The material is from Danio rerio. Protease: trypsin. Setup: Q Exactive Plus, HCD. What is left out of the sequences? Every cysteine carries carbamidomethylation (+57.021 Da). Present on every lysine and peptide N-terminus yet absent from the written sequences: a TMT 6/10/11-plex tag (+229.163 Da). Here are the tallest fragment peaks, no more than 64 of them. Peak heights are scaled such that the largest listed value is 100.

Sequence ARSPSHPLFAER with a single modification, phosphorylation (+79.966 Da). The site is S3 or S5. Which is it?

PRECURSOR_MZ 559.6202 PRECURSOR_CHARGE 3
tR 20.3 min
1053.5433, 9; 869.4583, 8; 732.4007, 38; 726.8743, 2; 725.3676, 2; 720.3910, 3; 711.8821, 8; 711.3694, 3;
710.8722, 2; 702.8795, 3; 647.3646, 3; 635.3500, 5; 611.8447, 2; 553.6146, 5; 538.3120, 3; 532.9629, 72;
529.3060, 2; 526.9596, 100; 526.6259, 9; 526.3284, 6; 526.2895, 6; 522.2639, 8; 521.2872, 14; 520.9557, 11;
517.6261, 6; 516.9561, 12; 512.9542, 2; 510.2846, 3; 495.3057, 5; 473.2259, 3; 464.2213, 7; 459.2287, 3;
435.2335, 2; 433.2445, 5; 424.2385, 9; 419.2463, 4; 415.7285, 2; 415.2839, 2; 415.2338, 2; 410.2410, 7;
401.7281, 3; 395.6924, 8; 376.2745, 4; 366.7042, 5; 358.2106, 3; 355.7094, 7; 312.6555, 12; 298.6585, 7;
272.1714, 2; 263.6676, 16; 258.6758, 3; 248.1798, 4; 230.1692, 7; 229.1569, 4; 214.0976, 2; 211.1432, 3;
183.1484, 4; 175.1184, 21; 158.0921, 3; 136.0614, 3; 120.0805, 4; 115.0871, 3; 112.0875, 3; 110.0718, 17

The modification is assigned to S3: ARS[+79.9663]PSHPLFAER. b3^2 at 312.6555 and y9 at 1053.5433 will fit S3 but will not fit S5.

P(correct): 99%
Matched peaks:
ion	m/z
parent-98^3	526.9596
y6	732.4007
y1	175.1184
immonium H	110.0718
b3-98^2	263.6676
b3^2	312.6555
y9	1053.5433
b6-98^2	424.2385
b5-18^2	395.6924
y7	869.4583
y4	522.2639
b6-18^2	464.2213
b5-98^2	355.7094
whole tag	230.1692
b3-98	526.3284
y6^2	366.7042
y5	635.3500
parent-18^3	553.6146
immonium F	120.0805
b2^2	229.1569
internal PL-28	183.1484
immonium R-17	112.0875
internal PLF	358.2106
internal PL	211.1432
b11-98^2	702.8795
y1-17	158.0921
b6^2	473.2259
y7^2	435.2335
b8-98^2	529.3060